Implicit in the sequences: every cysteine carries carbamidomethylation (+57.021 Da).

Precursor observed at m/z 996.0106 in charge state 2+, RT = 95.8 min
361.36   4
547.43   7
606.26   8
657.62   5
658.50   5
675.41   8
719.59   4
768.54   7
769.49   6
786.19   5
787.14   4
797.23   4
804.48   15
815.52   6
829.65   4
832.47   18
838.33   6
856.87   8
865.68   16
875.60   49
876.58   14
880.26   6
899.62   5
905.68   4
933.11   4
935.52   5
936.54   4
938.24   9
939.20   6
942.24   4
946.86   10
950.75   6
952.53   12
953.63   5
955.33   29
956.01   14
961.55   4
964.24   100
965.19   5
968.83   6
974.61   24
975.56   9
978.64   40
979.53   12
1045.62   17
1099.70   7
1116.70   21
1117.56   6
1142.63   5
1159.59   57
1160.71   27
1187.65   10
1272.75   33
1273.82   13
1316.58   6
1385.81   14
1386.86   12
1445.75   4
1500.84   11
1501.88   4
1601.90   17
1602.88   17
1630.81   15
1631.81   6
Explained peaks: 361.36 y3 +LTK | 547.43 y5 +AD | 675.41 y6 +Q | 804.48 y7 +E | 875.60 y8 +A | 974.61 y9 +V | 1045.62 y10 +A | 1159.59 y11 +N | 1272.75 y12 +I | 1385.81 y13 +L | 1500.84 y14 +D | 1601.90 y15 +T | 865.68 y16^2 +K | 606.26 b5 | 832.47 b7 +LI | 1116.70 b10 +NAV | 1187.65 b11 +A | 1316.58 b12 +E | 1630.81 b15 +QAD | 1142.63 y11-NH3 | 815.52 b7-NH3 | 1099.70 b10-NH3 | 876.58 y8+i | 975.56 y9+i | 1117.56 b10+i | 1160.71 y11+i | 1273.82 y12+i | 1386.86 y13+i | 1501.88 y14+i | 1602.88 y15+i | 1631.81 b15+i
Possible peptides:
1. M[Oxidation]NKTDLINAVAEQADLTK [confident, 99%]
PTMs: oxidation on M1 | Molecular formula: C83H143N23O31S | Monoisotopic mass: 1990.0041 Da | Precursor mass error: +1.3 ppm | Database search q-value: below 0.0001 | Source protein: DNA-binding protein HU (hup, Q99U17) | Taxon: Staphylococcus aureus | Neutral mass: 1990.007 Da

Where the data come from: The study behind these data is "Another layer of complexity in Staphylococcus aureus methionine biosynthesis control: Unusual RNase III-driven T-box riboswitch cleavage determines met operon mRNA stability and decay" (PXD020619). Biological source: Staphylococcus aureus subsp. aureus str. Newman. The sample was digested using trypsin. Fragment ions were generated by CID. MS2 resolution: low (0.5 m/z tolerance).